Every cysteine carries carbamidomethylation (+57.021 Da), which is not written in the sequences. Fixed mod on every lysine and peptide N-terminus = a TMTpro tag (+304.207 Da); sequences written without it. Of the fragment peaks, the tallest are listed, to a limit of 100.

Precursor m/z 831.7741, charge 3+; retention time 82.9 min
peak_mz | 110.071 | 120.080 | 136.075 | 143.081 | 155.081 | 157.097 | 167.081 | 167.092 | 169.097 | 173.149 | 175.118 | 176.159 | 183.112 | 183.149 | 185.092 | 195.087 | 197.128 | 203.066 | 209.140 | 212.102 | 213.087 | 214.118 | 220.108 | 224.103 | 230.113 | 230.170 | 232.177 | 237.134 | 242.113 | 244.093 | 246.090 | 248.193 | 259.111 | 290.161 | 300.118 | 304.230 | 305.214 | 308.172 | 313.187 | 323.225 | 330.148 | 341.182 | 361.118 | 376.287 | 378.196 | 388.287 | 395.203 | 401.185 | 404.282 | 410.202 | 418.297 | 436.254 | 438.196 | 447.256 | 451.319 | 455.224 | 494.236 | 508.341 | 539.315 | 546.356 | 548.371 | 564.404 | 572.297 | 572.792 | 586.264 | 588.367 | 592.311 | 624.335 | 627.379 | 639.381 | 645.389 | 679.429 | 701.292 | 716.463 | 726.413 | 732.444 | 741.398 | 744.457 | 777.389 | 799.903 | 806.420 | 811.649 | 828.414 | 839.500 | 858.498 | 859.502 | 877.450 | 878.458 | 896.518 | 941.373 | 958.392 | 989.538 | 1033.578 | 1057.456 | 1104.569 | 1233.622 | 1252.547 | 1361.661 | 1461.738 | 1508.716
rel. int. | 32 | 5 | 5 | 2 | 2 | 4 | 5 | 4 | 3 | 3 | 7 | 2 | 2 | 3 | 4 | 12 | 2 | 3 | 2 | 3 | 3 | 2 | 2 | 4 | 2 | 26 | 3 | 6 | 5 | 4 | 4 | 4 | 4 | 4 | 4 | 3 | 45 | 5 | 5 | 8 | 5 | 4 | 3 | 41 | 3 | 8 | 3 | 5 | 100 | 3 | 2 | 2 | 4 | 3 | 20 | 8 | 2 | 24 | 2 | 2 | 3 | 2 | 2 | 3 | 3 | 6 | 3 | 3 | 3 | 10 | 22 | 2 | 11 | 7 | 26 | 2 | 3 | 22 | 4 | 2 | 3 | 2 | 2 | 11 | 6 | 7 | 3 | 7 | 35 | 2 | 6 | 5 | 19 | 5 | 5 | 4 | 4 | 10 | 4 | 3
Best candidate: VPSGVNMDGAEVHGLSMGK
Reliability: 99%
Modifications: only the fixed ones
Monoisotopic mass: 2492.3013 Da
Error: -0.3 ppm
Source protein: Prolyl 3-hydroxylase 2 (P3h2, Q8CG71)
Residues: 406-424
Organism: Mus musculus
Neutral mass: 2492.300 Da
Matched peaks: imm H = 110.07; GV internal = 157.10; PS-H2O internal = 167.08; HG-CO internal = 167.09; PS internal = 185.09; HG internal = 195.09; VH-CO internal = 209.14; VN internal = 214.12; PSG-H2O internal = 224.10; VH internal = 237.13; PSG internal = 242.11; DGA internal = 244.09; NM internal = 246.09; tag ion = 305.21; HGL internal = 308.17; PSGV internal = 341.18; NMD internal = 361.12; a1 = 376.29; HGLS internal = 395.20; b1 = 404.28; y1 = 451.32; PSGVN internal = 455.22; y2 = 508.34; PSGVNM internal = 586.26; b3 = 588.37; b4-H2O = 627.38; y3 = 639.38; b4 = 645.39; a5 = 716.46; y4 = 726.41; b5 = 744.46; y5 = 839.50; b6 = 858.50; b6 M+1 = 859.50; y6 = 896.52; b7 = 989.54; y7 = 1033.58; b8 = 1104.57; b11 = 1361.66

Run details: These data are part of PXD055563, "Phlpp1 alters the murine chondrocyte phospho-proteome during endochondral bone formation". Sampled organism(s): Mus musculus. The study asks whether the phosphatases Phlpp1 and Phlpp2 regulate endochondral ossification and how their loss changes chondrocyte signaling. Chondrocytes from wild type, Phlpp1-/-, Phlpp2-/- and Phlpp1/2 double knockout mice were profiled by TMTpro-multiplexed total and phospho-proteomics, alongside transcriptomics. Experimental condition: material: chondrocytes; extract: total protein (unenriched); fraction: 06. The enzyme used for digestion was trypsin. Recorded on Orbitrap Fusion Lumos.